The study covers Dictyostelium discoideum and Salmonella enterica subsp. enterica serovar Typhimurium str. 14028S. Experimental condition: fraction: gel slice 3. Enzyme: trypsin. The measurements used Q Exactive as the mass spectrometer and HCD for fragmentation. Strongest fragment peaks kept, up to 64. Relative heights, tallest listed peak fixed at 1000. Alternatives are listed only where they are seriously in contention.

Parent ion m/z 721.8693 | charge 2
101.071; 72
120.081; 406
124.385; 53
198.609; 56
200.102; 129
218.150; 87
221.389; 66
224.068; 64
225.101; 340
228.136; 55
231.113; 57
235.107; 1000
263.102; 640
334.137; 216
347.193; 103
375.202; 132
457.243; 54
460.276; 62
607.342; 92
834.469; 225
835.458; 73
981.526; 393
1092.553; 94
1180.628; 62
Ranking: {"DFAQFLNFIEAK": "near certain"}
Mods: none | Formula: C69H99N15O19 | Precursor mass error: -0.1 ppm | Explained intensity: 82% | Bond coverage: 8 of 11 | From protein: Hemerythrin-like domain-containing protein (DDB_G0269048, Q55F29) | Residues: 513-524 | Organism: Dictyostelium discoideum | Precursor neutral mass: 1441.724 Da
What each peak is: y2 218.150 | y3 347.193 | y4 460.276 | y5 607.342 | y7 834.469 | y8 981.526 | y10 1180.628 | b2 263.102 | b3 334.137 | y9-NH3 1092.553 | a2 235.107 | internal AQ 200.102 | internal FLN 375.202 | imm(Q) 101.071 | imm(F) 120.081